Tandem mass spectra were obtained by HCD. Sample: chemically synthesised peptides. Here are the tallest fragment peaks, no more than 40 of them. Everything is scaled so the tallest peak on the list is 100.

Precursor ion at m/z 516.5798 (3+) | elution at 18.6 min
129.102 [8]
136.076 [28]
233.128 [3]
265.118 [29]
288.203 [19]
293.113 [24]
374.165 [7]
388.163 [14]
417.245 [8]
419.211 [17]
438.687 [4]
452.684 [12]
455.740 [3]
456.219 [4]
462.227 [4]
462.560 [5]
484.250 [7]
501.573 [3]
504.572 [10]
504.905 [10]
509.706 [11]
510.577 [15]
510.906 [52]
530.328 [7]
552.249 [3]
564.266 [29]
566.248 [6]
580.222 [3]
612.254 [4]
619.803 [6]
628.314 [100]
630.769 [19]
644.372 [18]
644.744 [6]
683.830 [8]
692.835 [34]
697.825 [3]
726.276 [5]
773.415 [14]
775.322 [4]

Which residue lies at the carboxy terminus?
Arginine (R)

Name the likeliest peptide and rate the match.
YEKC(+57.02)GHENLELR (99%)

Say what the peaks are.
imm Y 136.076; a2 265.118; y2 288.203; b2 293.113; b6++ 388.163; y3 417.245; y10+++ 419.211; b7++ 452.684; y7++ 455.740; y11+++ 462.227; y11+++ isotope 462.560; y8++ 484.250; b8++ 509.706; precursor-H2O+++ 510.577; precursor-NH3+++ 510.906; y4 530.328; y9++ 564.266; b9++ 566.248; y10-NH3++ 619.803; y10++ 628.314; b10++ 630.769; y5 644.372; y11-H2O++ 683.830; y11++ 692.835; y6 773.415; b6 775.322